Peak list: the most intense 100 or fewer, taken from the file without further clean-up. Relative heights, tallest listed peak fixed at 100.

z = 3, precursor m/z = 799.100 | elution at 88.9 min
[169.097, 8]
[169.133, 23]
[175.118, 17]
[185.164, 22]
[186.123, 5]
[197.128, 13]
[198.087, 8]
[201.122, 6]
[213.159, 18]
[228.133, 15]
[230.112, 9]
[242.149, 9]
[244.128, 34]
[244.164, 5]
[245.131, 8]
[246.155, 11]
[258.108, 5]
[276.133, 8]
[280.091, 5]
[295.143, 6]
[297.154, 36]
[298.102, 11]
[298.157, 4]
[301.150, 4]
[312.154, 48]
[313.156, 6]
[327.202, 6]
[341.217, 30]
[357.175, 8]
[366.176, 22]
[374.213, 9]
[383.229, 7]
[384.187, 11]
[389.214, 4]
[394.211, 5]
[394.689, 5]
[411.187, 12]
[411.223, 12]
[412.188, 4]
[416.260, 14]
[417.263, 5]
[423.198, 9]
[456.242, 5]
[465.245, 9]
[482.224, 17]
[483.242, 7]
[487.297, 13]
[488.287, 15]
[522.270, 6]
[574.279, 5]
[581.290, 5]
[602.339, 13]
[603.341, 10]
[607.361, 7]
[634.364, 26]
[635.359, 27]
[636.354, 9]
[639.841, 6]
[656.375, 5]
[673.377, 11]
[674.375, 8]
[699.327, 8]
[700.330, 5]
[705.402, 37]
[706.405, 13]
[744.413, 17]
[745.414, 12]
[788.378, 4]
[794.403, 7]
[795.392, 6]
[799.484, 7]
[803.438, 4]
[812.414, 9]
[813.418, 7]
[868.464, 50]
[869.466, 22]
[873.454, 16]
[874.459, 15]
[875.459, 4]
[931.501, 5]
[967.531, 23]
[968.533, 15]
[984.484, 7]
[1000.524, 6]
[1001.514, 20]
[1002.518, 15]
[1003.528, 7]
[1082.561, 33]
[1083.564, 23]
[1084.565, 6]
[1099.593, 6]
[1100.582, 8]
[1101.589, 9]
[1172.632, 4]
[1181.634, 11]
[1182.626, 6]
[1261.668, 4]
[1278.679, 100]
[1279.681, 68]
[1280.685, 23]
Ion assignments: int. PA (169.097), int. VP-CO (169.133), y1 (175.118), a2 (185.164), int. VP (197.128), b2 (213.159), int. IQ (242.149), y2 (246.155), int. QF (276.133), int. FF (295.143), int. PAQ (297.154), int. PAQ 13C (298.157), int. PVD (312.154), int. PVD 13C (313.156), b3 (341.217), y3 (374.213), int. SVPV (383.229), int. PAQS (384.187), int. IQF (389.214), int. VPVD (411.223), int. QFF (423.198), y4 (487.297), b4 (488.287), a5 (607.361), y5 (634.364), b5 (635.359), y11++ (639.841), y6 (705.402), y6 13C (706.405), b7 (803.438), y7 (868.464), y7 13C (869.466), b8 (931.501), y8 (967.531), y8 13C (968.533), b9-H2O (1000.524), b9-NH3 (1001.514), b9-NH3 13C (1002.518), b9-NH3 13C2 (1003.528), y9 (1082.561), y9 13C (1083.564), y9 13C2 (1084.565), b10-H2O (1099.593), b10-NH3 (1100.582), b10-NH3 13C (1101.589), y10 (1181.634), y11 (1278.679), y11 13C (1279.681), y11 13C2 (1280.685)
First choice: VIQFFPAQSVPVDVYAFIQAR, probability 99%
PTMs: none | Elemental formula: C115H171N27O29 | Bonds covered: 17 of 20 | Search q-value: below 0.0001 | Protein's organism: Phaeodactylum tricornutum | Order not shown by the fragments: V1-I2, P6-A7, S9-V10

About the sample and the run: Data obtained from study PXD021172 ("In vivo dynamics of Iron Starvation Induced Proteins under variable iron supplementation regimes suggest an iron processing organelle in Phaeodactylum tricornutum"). The sample material stems from Phaeodactylum tricornutum. Sample conditions: material: cells. Digestion: trypsin. Acquisition was done on Q Exactive Plus.